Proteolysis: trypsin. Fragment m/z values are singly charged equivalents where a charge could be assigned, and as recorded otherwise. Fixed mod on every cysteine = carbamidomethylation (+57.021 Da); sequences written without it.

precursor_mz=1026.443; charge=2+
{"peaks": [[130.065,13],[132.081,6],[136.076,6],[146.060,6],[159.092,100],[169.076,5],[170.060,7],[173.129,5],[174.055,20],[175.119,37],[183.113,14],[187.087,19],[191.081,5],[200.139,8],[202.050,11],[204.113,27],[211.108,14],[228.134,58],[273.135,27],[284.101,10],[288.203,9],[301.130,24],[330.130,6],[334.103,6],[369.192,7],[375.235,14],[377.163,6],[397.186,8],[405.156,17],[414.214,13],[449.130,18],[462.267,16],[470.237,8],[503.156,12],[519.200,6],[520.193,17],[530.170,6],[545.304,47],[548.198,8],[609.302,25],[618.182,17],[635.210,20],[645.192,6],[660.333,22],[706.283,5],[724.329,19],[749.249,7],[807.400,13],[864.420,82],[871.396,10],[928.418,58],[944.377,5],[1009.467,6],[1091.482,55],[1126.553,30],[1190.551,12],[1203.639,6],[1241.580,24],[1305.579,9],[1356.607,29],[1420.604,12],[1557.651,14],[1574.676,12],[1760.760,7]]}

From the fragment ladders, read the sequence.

With a charge of 2+, the precursor at m/z 1026.443 amounts to 2050.871 Da as a neutral molecule.

From a start of water plus a proton (19.018), the y ions read from the C-terminal end:
y1 175.119: +156.101 = R
y2 288.203: +113.084 = L/I
y3 375.235: +87.032 = S
y4 462.267: +87.032 = S
y5 609.302: +147.035 = M(+15.99)
y6 724.329: +115.027 = D
y7 871.396: +147.067 = F
y8 928.418: +57.022 = G
y9 1091.482: +163.064 = Y
y10 1190.551: +99.069 = V
y11 1305.579: +115.028 = D
y12 1420.604: +115.025 = D
MH+ exceeds the last y ion by 631.27, corresponding to an unassigned stretch

b series, N-terminal residue first, counted from a proton (1.007):
b2 228.134: +227.127 = a gap consistent with A + R, or L/I + N, or Q + V
b3 414.214: +186.080 = W

Given the precursor mass, the b ion at 414.214 and the y ion at 1420.604 break bonds that are 218.07 apart: a gap consistent with A + M(+15.99), or M + S

So far the sequence reads [gap 227.127]W[gap 218.07]DDVYGFDM(ox)SSLR, with masses in place of the unread parts. I and L are not distinguished.

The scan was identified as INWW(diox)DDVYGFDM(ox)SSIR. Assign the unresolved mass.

Gap 227.127 -> IN (227.127)
Gap 218.07 -> W(diox) (218.069)
Whole peptide: calculated 2050.873 Da, measured 2050.871.

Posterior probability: 90%
Assigned peaks:
159.092: immonium W
864.420: y8-CH4SO
928.418: y8
228.134: b2
1091.482: y9
545.304: y5-CH4SO
175.119: y1
1126.553: y10-CH4SO
1356.607: y12-CH4SO
273.135: NW-CO internal
609.302: y5
1241.580: y11-CH4SO
301.130: NW internal
660.333: y6-CH4SO
635.210: WW(diox)DD internal
724.329: y6
449.130: W(diox)DD internal
405.156: WW(diox) internal
462.267: y4
375.235: y3
211.108: b2-NH3
414.214: b3
807.400: y7-CH4SO
1420.604: y12
1190.551: y10
1574.676: y13-CH4SO
871.396: y7
288.203: y2
1305.579: y11
548.198: W(diox)DDV internal
200.139: a2
397.186: b3-NH3
1760.760: y14-CH4SO
330.130: DDV internal
377.163: WW(diox)-CO internal
519.200: NWW(diox) internal
334.103: W(diox)D internal
136.076: immonium Y
944.377: b7-NH3